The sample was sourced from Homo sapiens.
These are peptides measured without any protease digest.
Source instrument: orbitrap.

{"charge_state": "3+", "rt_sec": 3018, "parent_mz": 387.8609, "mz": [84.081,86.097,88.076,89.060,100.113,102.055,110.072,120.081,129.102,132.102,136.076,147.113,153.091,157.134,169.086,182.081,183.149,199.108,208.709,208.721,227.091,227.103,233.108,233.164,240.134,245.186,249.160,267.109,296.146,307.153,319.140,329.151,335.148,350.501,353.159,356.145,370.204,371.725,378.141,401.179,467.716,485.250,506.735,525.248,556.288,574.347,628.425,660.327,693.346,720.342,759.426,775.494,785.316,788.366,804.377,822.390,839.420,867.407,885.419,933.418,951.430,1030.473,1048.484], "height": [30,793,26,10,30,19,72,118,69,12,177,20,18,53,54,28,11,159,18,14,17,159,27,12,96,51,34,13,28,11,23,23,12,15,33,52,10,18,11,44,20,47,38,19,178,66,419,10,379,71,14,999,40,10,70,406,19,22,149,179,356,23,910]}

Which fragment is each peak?
86.097 Imm-L/I | 102.055 Imm-E | 110.072 Imm-H | 120.081 Imm-F | 136.076 Imm-Y | 182.081 y1 | 183.149 a2 | 199.108 internal PE-CO | 227.103 internal PE | 267.109 internal EH | 329.151 y2 | 356.145 internal PEE | 485.250 y3 | 556.288 y4 | 693.346 y5 | 720.342 internal PEEHAR | 804.377 y6-H2O | 822.390 y6 | 933.418 y7-H2O | 951.430 y7 | 1030.473 y8-H2O | 1048.484 y8

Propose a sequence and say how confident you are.
LPEEHARFY [99%]

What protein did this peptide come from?
Protein kinase C iota type (PRKCI, P41743), residues 350 to 358 (other genes whose proteins hold it: 1).